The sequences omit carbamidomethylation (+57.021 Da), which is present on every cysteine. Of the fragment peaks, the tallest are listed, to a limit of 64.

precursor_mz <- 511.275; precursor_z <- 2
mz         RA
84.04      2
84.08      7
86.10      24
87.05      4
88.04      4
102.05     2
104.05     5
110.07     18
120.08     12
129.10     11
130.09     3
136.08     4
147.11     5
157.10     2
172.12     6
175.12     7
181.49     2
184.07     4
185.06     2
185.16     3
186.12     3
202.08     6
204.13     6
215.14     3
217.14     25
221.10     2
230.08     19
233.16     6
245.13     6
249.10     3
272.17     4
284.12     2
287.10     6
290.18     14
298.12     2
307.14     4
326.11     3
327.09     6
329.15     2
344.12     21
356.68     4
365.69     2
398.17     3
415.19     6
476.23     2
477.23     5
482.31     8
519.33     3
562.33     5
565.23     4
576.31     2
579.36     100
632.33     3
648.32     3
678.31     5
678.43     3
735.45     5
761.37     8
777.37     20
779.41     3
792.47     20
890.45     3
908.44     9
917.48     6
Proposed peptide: NDGGVPPLPR
Posterior probability: 0.99
Chemical formula: C44H72N14O14; Monoisotopic mass: 1020.5352 Da; Share of listed intensity explained: 54%; Measured neutral mass: 1020.535 Da
Peak identities: 86.10 -> L/I immonium | 87.05 -> a1+ | 88.04 -> D immonium | 129.10 -> int. GV-CO | 157.10 -> int. GV | 175.12 -> y1+ | 202.08 -> a2+ | 230.08 -> b2+ | 272.17 -> y2+ | 287.10 -> b3+ | 290.18 -> y5++ | 326.11 -> b4-H2O+ | 327.09 -> b4-NH3+ | 329.15 -> int. DGGV | 344.12 -> b4+ | 482.31 -> y4+ | 562.33 -> y5-NH3+ | 579.36 -> y5+ | 678.43 -> y6+ | 735.45 -> y7+ | 792.47 -> y8+

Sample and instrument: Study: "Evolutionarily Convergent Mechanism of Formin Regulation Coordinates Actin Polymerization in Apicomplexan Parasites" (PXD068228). This sample is of Toxoplasma gondii ME49 origin. Sample details: strain: ME49; extract: in-gel tryptic digest. Cleaved with trypsin. Tandem mass spectra were obtained on Orbitrap Eclipse.